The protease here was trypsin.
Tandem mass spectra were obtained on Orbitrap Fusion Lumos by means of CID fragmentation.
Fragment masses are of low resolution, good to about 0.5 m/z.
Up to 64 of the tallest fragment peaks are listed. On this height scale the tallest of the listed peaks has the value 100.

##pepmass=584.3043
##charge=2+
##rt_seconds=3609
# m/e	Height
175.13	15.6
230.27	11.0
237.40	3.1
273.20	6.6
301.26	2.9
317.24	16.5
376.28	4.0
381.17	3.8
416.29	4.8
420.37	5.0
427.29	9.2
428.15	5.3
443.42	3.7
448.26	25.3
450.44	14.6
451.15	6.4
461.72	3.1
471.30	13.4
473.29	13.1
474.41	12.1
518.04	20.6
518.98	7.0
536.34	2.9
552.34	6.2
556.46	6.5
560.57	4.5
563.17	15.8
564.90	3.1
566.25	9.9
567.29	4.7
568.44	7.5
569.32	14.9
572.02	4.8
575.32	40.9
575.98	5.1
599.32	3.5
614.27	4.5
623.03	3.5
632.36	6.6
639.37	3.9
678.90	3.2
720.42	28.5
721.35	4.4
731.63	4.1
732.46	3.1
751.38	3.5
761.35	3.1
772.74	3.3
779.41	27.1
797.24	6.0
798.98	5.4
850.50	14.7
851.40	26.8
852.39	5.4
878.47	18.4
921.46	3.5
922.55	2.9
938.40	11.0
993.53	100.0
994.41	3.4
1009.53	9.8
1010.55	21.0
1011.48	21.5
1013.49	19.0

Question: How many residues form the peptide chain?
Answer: A total of 8 residues.

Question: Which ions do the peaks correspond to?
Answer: 175.13 y1+, 536.34 y4+, 720.42 y6+, 851.40 y7+, 317.24 b1+, 448.26 b2+, 632.36 b4+, 779.41 b5+, 878.47 b6+, 993.53 b7+, 273.20 y2-NH3+, 614.27 b4-H2O+, 761.35 b5-H2O+, 420.37 a2+, 751.38 a5+, 850.50 a6+, 575.32 prec-H2O++, 721.35 y6+ 13C, 852.39 y7+ 13C, 994.41 b7+ 13C

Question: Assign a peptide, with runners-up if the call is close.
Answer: (+229.16)-SMPSFVDR
How sure: 99%
Not ruled out: -

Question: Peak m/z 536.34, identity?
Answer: The ion observed at m/z 536.34 is y4+. It represents the last 4 residues (FVDR), charge 1+.